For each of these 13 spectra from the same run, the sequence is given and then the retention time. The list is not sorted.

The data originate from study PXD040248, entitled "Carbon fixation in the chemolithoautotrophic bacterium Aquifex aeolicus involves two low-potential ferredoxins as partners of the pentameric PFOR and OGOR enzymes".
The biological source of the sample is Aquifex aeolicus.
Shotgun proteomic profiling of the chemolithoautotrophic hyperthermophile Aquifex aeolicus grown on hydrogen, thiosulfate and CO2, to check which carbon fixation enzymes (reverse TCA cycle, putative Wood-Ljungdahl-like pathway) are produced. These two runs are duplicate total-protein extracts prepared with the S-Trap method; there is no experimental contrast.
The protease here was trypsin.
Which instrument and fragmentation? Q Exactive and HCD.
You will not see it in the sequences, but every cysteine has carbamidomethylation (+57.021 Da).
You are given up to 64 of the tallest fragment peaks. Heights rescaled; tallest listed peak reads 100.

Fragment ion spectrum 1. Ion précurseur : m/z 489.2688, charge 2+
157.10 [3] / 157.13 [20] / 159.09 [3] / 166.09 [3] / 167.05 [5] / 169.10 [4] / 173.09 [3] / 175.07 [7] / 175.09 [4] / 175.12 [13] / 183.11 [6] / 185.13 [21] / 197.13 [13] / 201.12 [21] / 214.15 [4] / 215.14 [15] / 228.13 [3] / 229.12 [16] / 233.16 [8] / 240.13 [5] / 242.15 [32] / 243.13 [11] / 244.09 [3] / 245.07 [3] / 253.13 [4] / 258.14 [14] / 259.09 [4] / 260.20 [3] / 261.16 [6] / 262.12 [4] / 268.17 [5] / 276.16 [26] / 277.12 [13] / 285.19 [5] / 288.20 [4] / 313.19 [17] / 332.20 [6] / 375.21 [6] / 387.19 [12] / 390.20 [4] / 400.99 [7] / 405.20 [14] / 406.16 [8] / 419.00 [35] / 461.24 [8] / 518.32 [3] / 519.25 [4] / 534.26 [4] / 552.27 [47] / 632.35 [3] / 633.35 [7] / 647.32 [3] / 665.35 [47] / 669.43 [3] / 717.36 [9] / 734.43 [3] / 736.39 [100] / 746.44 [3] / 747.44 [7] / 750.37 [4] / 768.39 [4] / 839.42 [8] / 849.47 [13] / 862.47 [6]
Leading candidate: GAIAIFEEK
Certainty: 0.99
Matched peaks: 736.39 -> y6, 665.35 -> y5, 552.27 -> y4, 242.15 -> b3, 276.16 -> y2, 185.13 -> internal-AI, 157.13 -> internal-AI-CO, 313.19 -> b4, 258.14 -> y2-H2O, 405.20 -> y3, 849.47 -> y7, 277.12 -> internal-FE, 387.19 -> y3-H2O, 406.16 -> internal-FEE, 233.16 -> internal-IF-CO, 461.24 -> internal-AIFE, 261.16 -> internal-IF, 332.20 -> internal-AIF, 285.19 -> a4, 390.20 -> internal-IFE, 534.26 -> y4-H2O, 214.15 -> a3, 259.09 -> internal-EE
Recorded at 88.7 min

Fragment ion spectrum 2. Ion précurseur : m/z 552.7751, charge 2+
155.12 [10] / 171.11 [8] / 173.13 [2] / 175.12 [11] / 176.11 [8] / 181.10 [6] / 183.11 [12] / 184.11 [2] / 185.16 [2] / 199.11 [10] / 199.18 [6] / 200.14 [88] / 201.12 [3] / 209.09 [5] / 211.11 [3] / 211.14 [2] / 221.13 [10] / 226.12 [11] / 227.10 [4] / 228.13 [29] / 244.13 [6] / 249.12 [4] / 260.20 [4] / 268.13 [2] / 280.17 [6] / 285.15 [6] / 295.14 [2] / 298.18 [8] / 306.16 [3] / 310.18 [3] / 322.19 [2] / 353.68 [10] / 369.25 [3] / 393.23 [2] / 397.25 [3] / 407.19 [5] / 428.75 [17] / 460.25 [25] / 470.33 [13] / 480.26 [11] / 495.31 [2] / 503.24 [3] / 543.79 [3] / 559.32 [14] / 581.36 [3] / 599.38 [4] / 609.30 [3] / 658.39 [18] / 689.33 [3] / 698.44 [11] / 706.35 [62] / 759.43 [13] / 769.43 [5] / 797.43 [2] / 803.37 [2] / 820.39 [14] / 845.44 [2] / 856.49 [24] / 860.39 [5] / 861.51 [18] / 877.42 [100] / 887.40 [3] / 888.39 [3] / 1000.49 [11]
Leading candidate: NIGNPESAFR
Certainty: 0.99
Matched peaks: 877.42 -> y8, 200.14 -> a2, 706.35 -> y6, 228.13 -> b2, 820.39 -> y7, 480.26 -> y4, 175.12 -> y1, 199.11 -> internal-PE-CO, 353.68 -> y6(2+), 171.11 -> internal-IG, 285.15 -> b3, 209.09 -> internal-PE-H2O, 860.39 -> y8-NH3, 227.10 -> internal-PE, 211.11 -> b2-NH3, 609.30 -> y5, 268.13 -> b3-NH3, 393.23 -> y3, 322.19 -> y2, 803.37 -> y7-NH3
Recorded at 70.7 min

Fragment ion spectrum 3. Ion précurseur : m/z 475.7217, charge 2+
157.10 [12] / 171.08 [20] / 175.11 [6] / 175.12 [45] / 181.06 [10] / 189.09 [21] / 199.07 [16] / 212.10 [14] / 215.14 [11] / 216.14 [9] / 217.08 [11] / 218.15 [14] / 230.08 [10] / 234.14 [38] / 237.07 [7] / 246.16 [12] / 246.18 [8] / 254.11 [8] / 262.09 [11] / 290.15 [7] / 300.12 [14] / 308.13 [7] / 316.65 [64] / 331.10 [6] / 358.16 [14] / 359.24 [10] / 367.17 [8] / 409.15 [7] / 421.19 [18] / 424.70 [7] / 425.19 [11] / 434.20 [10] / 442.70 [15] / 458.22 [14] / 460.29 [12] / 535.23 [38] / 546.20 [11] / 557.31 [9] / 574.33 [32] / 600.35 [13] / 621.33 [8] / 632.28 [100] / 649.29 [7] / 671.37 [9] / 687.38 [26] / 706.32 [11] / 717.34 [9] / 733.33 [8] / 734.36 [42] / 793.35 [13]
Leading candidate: DTCNTLAR
Certainty: 0.99
Matched peaks: 175.12 -> y1, 734.36 -> y6, 574.33 -> y5, 189.09 -> a2, 199.07 -> b2-H2O, 246.16 -> y2, 460.29 -> y4, 217.08 -> b2, 359.24 -> y3, 717.34 -> y6-NH3, 557.31 -> y5-NH3
Recorded at 23.9 min

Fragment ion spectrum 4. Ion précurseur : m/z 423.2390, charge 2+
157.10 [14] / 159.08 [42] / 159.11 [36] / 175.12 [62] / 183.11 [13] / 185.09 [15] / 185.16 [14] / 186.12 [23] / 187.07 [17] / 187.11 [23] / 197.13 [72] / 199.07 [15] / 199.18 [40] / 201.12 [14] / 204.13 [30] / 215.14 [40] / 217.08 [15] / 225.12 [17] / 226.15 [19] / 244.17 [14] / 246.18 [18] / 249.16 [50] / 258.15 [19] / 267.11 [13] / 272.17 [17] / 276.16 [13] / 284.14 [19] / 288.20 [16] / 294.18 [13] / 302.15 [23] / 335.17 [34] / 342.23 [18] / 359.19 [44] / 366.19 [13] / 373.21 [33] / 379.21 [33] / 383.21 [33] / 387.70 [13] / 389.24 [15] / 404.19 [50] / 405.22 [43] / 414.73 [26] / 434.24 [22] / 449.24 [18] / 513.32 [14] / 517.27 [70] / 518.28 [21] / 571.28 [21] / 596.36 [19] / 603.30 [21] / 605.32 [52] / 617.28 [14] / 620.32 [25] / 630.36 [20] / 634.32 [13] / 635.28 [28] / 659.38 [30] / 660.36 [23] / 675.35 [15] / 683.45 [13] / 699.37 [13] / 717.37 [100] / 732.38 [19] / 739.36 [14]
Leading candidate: KPWVMGK
Certainty: 0.99
Matched peaks: 717.37 -> y6, 359.19 -> y6(2+), 335.17 -> y3, 383.21 -> internal-PWV, 204.13 -> y2, 414.73 -> prec-NH3(2+), 620.32 -> y5, 187.11 -> y2-NH3, 302.15 -> y5-NH3(2+), 186.12 -> y2-H2O, 434.24 -> y4, 603.30 -> y5-NH3, 226.15 -> b2, 699.37 -> b6
Recorded at 37.2 min

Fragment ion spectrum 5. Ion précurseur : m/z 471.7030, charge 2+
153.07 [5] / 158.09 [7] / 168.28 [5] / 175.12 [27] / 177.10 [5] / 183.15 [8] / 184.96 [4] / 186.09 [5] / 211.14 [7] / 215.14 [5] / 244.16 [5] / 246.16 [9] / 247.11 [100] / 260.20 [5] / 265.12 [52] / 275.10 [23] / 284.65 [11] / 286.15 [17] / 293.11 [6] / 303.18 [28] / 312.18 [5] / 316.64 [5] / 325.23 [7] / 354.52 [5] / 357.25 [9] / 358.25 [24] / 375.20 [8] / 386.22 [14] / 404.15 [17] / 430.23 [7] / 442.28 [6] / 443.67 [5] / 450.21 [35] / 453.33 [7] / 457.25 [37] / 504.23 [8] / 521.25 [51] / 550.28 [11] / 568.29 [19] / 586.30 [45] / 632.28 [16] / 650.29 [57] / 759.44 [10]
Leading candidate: EYEAM(+15.99)QR
Certainty: 0.99
Matched peaks: 650.29 -> y5, 265.12 -> a2, 521.25 -> y4, 586.30 -> y5-CH4SO, 457.25 -> y4-CH4SO, 450.21 -> y3, 303.18 -> y2, 175.12 -> y1, 275.10 -> b2-H2O, 404.15 -> b3-H2O, 286.15 -> y2-NH3, 632.28 -> y5-H2O, 386.22 -> y3-CH4SO, 158.09 -> y1-NH3, 293.11 -> b2, 316.64 -> y5-H2O(2+)
Recorded at 21.1 min

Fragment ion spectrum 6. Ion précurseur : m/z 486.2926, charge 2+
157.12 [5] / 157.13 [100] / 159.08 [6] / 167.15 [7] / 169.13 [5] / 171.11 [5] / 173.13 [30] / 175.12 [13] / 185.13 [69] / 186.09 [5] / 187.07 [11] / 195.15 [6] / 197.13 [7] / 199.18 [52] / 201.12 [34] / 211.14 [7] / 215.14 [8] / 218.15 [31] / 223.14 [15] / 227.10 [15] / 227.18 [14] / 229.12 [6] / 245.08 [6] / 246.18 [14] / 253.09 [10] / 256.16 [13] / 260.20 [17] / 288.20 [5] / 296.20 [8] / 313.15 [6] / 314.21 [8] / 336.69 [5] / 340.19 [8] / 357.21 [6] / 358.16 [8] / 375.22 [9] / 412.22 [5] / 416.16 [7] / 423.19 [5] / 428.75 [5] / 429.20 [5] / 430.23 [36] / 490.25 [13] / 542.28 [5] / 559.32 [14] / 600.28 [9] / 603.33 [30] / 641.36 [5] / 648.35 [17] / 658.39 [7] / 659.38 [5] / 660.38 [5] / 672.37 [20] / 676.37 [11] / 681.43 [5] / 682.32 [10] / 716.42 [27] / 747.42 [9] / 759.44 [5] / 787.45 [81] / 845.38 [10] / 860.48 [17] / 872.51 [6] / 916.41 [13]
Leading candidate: ALALLDEVK
Certainty: 0.99
Matched peaks: 157.13 -> a2, 787.45 -> y7, 185.13 -> b2, 603.33 -> y5, 716.42 -> y6, 246.18 -> y2, 256.16 -> b3, 490.25 -> y4, 375.22 -> y3, 358.16 -> internal-LDE, 357.21 -> y3-H2O
Recorded at 104.4 min

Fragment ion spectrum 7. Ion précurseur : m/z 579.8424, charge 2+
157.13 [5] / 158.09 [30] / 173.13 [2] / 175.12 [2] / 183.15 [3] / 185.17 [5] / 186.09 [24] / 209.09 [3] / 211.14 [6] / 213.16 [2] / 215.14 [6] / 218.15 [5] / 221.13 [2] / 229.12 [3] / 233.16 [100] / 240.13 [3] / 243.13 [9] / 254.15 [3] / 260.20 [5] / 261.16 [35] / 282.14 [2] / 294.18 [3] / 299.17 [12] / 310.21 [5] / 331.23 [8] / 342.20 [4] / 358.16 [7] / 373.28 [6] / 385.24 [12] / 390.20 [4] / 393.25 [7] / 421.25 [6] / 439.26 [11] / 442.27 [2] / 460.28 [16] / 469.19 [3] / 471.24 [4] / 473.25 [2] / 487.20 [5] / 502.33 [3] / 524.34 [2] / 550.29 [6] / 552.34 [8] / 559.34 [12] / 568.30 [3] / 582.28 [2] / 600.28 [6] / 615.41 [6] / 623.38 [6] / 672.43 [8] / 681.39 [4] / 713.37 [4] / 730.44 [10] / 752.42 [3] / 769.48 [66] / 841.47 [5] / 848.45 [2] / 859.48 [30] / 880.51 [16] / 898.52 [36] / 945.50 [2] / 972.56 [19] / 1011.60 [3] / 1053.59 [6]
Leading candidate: FIEPLVELAK
Certainty: 0.99
Matched peaks: 233.16 -> a2, 769.48 -> y7, 898.52 -> y8, 261.16 -> b2, 880.51 -> y8-H2O, 460.28 -> y4, 559.34 -> y5, 385.24 -> y7(2+), 439.26 -> internal-EPLV, 243.13 -> internal-IE, 552.34 -> internal-PLVEL, 331.23 -> y3, 672.43 -> y6, 623.38 -> internal-PLVELA, 211.14 -> internal-PL, 215.14 -> internal-IE-CO, 310.21 -> internal-PLV, 218.15 -> y2, 185.17 -> internal-LV-CO, 390.20 -> b3, 342.20 -> internal-LVE, 681.39 -> b6-H2O, 183.15 -> internal-PL-CO, 1011.60 -> y9, 229.12 -> internal-VE, 442.27 -> y4-H2O, 213.16 -> internal-LV
Recorded at 126.8 min

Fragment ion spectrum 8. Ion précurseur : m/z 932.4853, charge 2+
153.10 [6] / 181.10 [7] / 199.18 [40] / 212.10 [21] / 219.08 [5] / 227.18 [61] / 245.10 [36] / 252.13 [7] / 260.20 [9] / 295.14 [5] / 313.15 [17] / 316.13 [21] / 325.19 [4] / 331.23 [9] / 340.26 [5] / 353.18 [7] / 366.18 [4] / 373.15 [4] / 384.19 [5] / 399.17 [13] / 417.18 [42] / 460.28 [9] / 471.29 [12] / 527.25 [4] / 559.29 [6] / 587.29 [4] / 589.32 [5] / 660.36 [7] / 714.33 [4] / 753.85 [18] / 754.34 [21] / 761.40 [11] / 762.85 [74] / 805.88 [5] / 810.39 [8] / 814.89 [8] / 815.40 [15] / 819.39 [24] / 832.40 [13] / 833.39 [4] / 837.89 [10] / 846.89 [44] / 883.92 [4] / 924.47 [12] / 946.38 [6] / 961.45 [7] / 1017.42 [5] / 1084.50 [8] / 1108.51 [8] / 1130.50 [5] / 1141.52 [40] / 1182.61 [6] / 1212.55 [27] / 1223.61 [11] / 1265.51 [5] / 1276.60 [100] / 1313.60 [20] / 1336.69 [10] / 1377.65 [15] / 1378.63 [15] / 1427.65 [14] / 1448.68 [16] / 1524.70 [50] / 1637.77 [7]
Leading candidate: LILPNTAGCYTAEEAIK
Certainty: 0.90
Matched peaks: 762.85 -> y14(2+), 227.18 -> b2, 1524.70 -> y14, 199.18 -> a2, 1141.52 -> y10, 1212.55 -> y11, 819.39 -> y15(2+), 212.10 -> internal-PN, 754.34 -> y14-NH3(2+), 1313.60 -> y12, 753.85 -> y14-H2O(2+), 313.15 -> internal-PNT, 1427.65 -> y13, 924.47 -> y8, 761.40 -> y7, 331.23 -> y3, 460.28 -> y4, 260.20 -> y2, 810.39 -> y15-H2O(2+), 1084.50 -> y9, 1637.77 -> y15, 660.36 -> y6, 384.19 -> internal-PNTA, 295.14 -> internal-PNT-H2O, 340.26 -> b3, 589.32 -> y5, 325.19 -> internal-LPN, 714.33 -> y13(2+)
Recorded at 120.0 min

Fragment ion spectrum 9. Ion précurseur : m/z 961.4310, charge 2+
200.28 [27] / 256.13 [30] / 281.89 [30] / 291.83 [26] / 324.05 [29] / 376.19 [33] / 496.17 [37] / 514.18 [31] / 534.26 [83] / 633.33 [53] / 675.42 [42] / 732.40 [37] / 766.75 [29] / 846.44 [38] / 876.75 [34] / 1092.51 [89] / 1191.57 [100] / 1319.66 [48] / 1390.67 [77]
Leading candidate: EEDSAAQVDMNVVGTGSGR
Certainty: 0.99
Matched peaks: 1191.57 -> y12, 1092.51 -> y11, 534.26 -> y6, 1390.67 -> y14, 633.33 -> y7, 1319.66 -> y13, 846.44 -> y9, 732.40 -> y8, 376.19 -> y4, 514.18 -> b5-H2O
Recorded at 87.4 min

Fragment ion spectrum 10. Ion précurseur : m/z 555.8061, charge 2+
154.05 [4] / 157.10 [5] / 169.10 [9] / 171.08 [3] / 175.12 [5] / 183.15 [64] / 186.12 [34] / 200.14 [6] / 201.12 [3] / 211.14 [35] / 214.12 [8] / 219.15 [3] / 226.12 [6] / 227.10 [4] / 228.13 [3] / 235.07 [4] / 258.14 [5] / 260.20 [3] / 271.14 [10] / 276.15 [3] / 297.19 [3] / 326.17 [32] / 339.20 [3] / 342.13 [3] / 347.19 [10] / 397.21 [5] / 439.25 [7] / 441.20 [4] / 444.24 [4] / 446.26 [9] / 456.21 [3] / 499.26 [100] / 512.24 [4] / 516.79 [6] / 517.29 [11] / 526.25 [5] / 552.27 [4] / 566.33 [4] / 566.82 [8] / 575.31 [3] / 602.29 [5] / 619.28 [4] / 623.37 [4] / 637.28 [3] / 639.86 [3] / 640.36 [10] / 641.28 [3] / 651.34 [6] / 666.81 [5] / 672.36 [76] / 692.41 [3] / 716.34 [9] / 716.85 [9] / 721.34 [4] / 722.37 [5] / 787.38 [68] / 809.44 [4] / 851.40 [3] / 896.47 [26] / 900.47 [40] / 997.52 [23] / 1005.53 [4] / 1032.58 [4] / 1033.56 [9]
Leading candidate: IPIDPEVAEK
Certainty: 0.99
Matched peaks: 499.26 -> y9(2+), 672.36 -> y6, 787.38 -> y7, 183.15 -> a2, 900.47 -> y8, 211.14 -> b2, 326.17 -> internal-PID, 997.52 -> y9, 347.19 -> y3, 446.26 -> y4, 439.25 -> b4, 651.34 -> internal-PIDPEV, 258.14 -> y2-H2O, 397.21 -> internal-PEVA, 526.25 -> internal-PEVAE, 227.10 -> internal-PE, 441.20 -> internal-DPEV, 552.27 -> internal-PIDPE, 342.13 -> internal-DPE, 276.15 -> y2, 575.31 -> y5
Recorded at 74.7 min

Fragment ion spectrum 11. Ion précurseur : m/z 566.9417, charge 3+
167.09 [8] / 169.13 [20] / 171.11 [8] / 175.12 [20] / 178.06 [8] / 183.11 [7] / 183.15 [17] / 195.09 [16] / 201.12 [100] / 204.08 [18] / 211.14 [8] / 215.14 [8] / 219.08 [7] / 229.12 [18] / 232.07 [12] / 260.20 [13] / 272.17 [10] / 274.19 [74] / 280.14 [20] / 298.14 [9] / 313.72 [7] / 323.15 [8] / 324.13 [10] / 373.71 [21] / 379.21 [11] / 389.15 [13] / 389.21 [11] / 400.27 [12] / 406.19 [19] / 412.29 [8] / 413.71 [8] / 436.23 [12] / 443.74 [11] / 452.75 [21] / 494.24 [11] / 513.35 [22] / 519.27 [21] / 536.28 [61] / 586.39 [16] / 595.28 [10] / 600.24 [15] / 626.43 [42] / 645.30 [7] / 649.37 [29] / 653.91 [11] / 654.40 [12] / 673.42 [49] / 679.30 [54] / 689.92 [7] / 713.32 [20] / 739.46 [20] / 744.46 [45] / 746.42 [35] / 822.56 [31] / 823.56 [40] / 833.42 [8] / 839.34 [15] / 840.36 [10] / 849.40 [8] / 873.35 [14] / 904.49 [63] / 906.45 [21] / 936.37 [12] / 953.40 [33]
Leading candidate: AAHVDTEDNPLFDVR
Certainty: 0.99
Matched peaks: 274.19 -> y2, 536.28 -> y4, 746.42 -> y6, 953.40 -> b9, 649.37 -> y5, 373.71 -> y6(2+), 713.32 -> b13(2+), 175.12 -> y1, 280.14 -> b3, 839.34 -> b8, 936.37 -> b9-NH3, 389.21 -> y3, 494.24 -> b5, 379.21 -> b4, 595.28 -> b6
Recorded at 96.6 min

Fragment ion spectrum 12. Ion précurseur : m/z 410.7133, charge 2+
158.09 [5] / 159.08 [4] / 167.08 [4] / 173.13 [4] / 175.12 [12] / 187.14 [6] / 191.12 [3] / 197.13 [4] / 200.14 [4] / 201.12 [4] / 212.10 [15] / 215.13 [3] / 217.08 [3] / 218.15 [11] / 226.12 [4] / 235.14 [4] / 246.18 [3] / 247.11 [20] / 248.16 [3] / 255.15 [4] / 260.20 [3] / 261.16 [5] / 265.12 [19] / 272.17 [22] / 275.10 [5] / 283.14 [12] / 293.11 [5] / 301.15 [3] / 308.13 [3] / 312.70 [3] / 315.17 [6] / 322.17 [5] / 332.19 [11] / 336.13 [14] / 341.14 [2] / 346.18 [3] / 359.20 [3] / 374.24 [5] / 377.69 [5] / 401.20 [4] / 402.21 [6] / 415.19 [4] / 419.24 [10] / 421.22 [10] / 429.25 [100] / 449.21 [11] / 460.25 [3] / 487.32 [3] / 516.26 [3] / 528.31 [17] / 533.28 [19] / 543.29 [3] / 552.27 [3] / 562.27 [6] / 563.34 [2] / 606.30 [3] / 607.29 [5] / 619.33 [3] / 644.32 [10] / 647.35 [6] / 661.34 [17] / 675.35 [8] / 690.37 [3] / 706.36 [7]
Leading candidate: EYVPNAK
Certainty: 0.90
Matched peaks: 429.25 -> y4, 265.12 -> a2, 528.31 -> y5, 283.14 -> internal-PNA, 218.15 -> y2, 332.19 -> y3, 315.17 -> y3-NH3, 275.10 -> b2-H2O, 293.11 -> b2, 201.12 -> y2-NH3, 200.14 -> y2-H2O, 215.13 -> y4(2+)
Recorded at 28.2 min

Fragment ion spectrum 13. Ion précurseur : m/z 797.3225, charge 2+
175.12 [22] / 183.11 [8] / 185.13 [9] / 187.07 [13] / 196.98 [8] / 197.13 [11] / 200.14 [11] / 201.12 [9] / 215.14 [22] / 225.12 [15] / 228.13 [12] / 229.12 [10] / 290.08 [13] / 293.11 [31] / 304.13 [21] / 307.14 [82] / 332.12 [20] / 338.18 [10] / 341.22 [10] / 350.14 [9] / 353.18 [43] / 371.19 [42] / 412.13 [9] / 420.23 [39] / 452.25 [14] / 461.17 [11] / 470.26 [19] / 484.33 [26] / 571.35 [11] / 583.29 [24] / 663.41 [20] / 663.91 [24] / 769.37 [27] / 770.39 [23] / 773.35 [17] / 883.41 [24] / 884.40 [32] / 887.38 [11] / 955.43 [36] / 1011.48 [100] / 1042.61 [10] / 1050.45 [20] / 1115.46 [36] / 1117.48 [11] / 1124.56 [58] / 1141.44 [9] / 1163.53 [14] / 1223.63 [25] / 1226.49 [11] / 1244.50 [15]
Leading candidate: EGYECADWYICK
Certainty: 0.99
Matched peaks: 307.14 -> y2, 420.23 -> y3, 955.43 -> y7, 1115.46 -> y8, 884.40 -> y6, 769.37 -> y5, 583.29 -> y4, 332.12 -> b3-H2O, 1244.50 -> y9, 187.07 -> b2, 1226.49 -> y9-H2O, 461.17 -> b4-H2O, 350.14 -> b3
Recorded at 107.6 min